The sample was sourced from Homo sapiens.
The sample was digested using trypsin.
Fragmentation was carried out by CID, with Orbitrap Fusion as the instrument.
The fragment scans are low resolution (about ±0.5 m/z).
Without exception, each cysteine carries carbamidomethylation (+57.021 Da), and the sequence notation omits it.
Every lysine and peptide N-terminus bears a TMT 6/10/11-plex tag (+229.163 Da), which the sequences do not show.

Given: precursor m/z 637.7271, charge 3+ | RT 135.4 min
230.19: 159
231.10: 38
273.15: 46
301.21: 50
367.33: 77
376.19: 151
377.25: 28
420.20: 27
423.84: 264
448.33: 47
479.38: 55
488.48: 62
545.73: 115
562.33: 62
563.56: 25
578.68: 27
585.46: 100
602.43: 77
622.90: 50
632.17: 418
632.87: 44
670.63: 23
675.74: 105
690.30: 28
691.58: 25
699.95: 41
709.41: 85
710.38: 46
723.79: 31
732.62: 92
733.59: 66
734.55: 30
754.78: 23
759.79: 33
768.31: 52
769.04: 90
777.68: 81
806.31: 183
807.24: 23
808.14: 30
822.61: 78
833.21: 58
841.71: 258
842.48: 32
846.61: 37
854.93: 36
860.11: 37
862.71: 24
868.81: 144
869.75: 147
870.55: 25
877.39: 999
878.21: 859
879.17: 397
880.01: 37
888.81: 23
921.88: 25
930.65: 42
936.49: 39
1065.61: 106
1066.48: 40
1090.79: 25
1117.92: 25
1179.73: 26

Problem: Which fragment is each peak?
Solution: b1 (301.21) | y2^2+ (367.33) | y1 (376.19) | y1 M+1 (377.25) | y3^2+ (423.84) | b2 (448.33) | y5^2+ (545.73) | b3 (562.33) | p-H2O^3+ (632.17) | y7^2+ (675.74) | b4 (709.41) | b4 M+1 (710.38) | y8^2+ (732.62) | y9^2+ (806.31) | b5 (822.61) | y3 (846.61) | b6 (936.49) | b7 (1065.61) | b7 M+1 (1066.48)

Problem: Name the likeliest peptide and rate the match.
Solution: AFNFLNEIKK
Posterior probability: 99%
Next best: none

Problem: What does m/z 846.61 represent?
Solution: Assignment for m/z 846.61: y3, i.e. the last 3 residues (IKK), charge 1+.